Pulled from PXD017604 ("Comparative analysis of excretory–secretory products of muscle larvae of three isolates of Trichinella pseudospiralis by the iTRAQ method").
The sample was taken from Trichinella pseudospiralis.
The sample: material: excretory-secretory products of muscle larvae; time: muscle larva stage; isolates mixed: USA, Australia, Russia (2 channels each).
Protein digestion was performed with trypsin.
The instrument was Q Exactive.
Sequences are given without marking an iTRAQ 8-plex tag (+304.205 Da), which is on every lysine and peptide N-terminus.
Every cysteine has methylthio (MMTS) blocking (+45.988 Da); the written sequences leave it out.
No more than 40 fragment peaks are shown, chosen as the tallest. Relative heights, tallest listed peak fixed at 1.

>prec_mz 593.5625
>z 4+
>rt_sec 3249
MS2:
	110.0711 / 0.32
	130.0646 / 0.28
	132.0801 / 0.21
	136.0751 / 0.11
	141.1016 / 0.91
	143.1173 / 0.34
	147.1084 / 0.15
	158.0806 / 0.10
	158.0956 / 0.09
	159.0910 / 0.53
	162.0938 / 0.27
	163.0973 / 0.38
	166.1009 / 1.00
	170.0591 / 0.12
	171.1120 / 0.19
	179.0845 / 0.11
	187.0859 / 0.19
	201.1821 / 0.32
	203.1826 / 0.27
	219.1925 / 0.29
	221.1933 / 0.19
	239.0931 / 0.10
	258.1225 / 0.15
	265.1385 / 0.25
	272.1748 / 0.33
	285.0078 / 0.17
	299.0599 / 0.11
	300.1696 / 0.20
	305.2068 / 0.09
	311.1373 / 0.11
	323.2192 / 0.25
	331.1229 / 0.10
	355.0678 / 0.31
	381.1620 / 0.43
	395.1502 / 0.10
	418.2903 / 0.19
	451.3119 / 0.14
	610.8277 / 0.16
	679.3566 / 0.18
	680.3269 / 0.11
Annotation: imm W 159.0910 | imm H 110.0711 | b1 418.2903 | y1 451.3119
Possible identities:
1. IWAVTDNTLHTTCGGK (0.60)
2. something unlisted (0.40)
Observed mass: 2370.221 Da